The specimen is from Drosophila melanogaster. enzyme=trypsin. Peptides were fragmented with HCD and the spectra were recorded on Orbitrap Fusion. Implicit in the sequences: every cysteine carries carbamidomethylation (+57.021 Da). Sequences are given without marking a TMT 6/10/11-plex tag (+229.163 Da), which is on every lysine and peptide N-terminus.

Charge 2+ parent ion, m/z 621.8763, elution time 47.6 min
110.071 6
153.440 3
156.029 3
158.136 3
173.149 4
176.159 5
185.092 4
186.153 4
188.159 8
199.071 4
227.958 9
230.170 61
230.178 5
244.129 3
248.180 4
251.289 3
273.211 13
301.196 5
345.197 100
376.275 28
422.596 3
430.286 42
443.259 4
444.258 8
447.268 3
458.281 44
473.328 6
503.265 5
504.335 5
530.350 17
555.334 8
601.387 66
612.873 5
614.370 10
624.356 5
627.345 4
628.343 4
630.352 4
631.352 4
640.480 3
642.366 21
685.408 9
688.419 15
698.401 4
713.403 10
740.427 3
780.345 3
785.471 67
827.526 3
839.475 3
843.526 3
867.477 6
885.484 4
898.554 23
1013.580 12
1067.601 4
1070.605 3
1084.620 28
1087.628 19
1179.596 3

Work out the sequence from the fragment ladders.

The precursor at m/z 621.8763 with charge 2+ has a neutral mass of 1241.738 Da.

y ladder from the C-terminus, baseline water + proton = 19.018:
y1 376.275: +357.257 = K(+229.16)
y2 504.335: +128.060 = Q
y3 601.387: +97.052 = P
y4 688.419: +87.032 = S
y5 785.471: +97.052 = P
y6 898.554: +113.083 = L/I
Delta (MH+ - last y): 344.19 = D with the terminal +229.16

b series, N-terminal residue first, counted from a proton (1.007):
b1 345.197: +344.190 = D with the terminal +229.16
b2 458.281: +113.084 = L/I
b3 555.334: +97.053 = P
b4 642.366: +87.032 = S
b6 867.477: +225.111 = a gap that could be P + Q
(MH+ - H2O) less the final b ion: 357.26 = K(+229.16)

Peptide: DLPSPQK | calculated mass: 1241.739 Da. The masses do not tell L from I, so that choice is not read from the ladders.

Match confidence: very strong, 99%
Marked peaks: 185.092 = PS internal, 230.170 = whole tag, 345.197 = b1, 376.275 = y1, 430.286 = a2, 458.281 = b2, 504.335 = y2, 555.334 = b3, 601.387 = y3, 612.873 = p-H2O++, 614.370 = a4, 624.356 = b4-H2O, 642.366 = b4, 688.419 = y4, 785.471 = y5, 867.477 = b6, 898.554 = y6